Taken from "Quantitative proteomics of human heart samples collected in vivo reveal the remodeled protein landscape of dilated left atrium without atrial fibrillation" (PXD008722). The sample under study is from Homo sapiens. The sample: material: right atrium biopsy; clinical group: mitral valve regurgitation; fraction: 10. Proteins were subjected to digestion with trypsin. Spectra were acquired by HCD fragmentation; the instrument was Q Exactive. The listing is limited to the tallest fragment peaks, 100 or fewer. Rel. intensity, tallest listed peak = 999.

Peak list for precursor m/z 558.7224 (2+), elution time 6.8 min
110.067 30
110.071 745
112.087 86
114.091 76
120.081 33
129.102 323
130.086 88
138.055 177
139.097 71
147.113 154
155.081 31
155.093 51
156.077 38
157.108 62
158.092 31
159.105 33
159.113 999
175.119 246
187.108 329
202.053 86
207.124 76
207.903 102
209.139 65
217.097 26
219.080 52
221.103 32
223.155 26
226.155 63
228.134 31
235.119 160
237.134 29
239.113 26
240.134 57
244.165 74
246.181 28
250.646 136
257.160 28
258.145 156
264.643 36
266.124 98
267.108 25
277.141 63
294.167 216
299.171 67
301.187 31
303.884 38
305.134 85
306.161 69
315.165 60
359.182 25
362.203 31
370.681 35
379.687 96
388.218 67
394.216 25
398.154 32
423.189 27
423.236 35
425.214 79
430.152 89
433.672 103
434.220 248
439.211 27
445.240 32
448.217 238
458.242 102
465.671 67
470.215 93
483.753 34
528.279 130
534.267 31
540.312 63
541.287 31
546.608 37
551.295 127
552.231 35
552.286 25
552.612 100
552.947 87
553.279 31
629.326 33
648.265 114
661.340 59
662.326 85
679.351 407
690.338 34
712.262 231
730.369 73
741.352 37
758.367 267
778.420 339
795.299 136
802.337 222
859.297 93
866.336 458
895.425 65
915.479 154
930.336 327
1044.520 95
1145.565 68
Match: SVAM[Oxidation]C[Carbamidomethyl]EM[Oxidation]EK
How sure: very high
Mods: oxidation on M4, carbamidomethylation on C5 and oxidation on M7
Elemental formula: C42H73N11O18S3
Precursor mass error: +0.5 ppm
Share of listed intensity explained: 34%
Backbone bonds with an ion: 6 of 8
Protein: Rho-associated protein kinase 1 (ROCK1, Q13464)
Protein's organism: Homo sapiens
Observed mass: 1115.430 Da
Stretches of unproven order: S1-V2, M7-E8
Identified fragments:
129.102,y1-H2O
130.086,y1-NH3
147.113,y1
159.113,a2
187.108,b2
240.134,b3-H2O
258.145,b3
398.154,y6-CH4SO 2+
423.189,y3
430.152,y6 2+
433.672,y7-CH4SO 2+
465.671,y7 2+
552.231,y4
648.265,y5-CH4SO
712.262,y5
795.299,y6-CH4SO
859.297,y6
866.336,y7-CH4SO
930.336,y7